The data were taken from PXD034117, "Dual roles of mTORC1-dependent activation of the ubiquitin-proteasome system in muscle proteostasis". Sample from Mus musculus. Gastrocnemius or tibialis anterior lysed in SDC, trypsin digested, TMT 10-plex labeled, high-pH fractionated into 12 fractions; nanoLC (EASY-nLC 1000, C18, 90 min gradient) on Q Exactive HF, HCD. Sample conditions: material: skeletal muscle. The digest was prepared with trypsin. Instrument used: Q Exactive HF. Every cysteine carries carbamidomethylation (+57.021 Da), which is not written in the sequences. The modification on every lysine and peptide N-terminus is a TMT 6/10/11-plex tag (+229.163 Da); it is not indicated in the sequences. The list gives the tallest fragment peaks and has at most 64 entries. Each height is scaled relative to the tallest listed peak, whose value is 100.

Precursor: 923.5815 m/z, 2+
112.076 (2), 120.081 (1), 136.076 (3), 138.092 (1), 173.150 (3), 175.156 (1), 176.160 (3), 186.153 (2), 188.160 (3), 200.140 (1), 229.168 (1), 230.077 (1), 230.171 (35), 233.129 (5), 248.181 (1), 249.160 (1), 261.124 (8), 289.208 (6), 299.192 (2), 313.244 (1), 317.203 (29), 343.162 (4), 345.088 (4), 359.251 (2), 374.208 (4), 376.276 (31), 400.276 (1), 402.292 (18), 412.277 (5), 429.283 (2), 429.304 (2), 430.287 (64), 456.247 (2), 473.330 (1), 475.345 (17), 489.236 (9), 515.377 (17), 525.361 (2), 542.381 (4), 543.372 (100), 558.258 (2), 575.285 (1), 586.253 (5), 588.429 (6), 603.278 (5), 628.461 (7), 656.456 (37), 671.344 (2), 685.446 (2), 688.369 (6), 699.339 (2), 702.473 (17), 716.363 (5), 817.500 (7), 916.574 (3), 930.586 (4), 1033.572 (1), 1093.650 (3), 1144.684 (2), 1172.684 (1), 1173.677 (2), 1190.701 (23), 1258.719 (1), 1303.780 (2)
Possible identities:
* SLLIPYLDNLVK (near certain, 99%)
Modifications: only the fixed ones
Error: +5.6 ppm
Matched intensity: 90%
Bond coverage: 11 of 11
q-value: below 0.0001
From protein: Importin-5 (Ipo5, Q8BKC5)
Protein positions: 476-487
Protein's organism: Mus musculus
Precursor neutral mass: 1845.148 Da
Interpreted peaks: 376.276 y1 | 475.345 y2 | 588.429 y3 | 702.473 y4 | 817.500 y5 | 930.586 y6 | 1093.650 y7 | 1190.701 y8 | 1303.780 y9 | 317.203 b1 | 430.287 b2 | 543.372 b3 | 656.456 b4 | 916.574 b6 | 1144.684 b8 | 1258.719 b9 | 359.251 y1-NH3 | 685.446 y4-NH3 | 1172.684 y8-H2O | 1173.677 y8-NH3 | 412.277 b2-H2O | 525.361 b3-H2O | 289.208 a1 | 402.292 a2 | 515.377 a3 | 628.461 a4 | 230.077 DN internal | 233.129 PY-CO internal | 261.124 PY internal | 343.162 LDN internal | 374.208 IPY internal | 456.247 LDNL internal | 489.236 PYLD internal | 603.278 PYLDN internal | 716.363 PYLDNL internal | 136.076 imm(Y) | 230.171 intact tag